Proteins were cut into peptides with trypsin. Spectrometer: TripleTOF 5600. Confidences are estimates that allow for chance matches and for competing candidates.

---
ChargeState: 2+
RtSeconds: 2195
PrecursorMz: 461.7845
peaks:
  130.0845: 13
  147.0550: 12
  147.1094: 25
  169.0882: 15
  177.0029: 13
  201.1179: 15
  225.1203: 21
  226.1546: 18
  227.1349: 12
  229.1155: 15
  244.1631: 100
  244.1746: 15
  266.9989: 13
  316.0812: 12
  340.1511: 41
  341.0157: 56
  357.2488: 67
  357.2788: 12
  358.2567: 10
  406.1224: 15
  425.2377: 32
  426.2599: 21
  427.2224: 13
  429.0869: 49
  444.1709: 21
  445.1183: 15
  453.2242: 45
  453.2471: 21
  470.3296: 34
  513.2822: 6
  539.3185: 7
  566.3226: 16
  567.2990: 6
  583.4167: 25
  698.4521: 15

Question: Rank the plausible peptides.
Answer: [-17.0265]-QLDLLLPK - confident, 99%

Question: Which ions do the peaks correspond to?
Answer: 244.1631 [y2], 357.2488 [y3], 340.1511 [b3], 470.3296 [y4], 583.4167 [y5], 225.1203 [b2], 226.1546 [y2-H2O], 566.3226 [b5], 229.1155 [LD internal], 698.4521 [y6], 130.0845 [y1-NH3], 227.1349 [y2-NH3]

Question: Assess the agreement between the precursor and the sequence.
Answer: The deviation from the calculated m/z of 461.7840 is +1.0 ppm.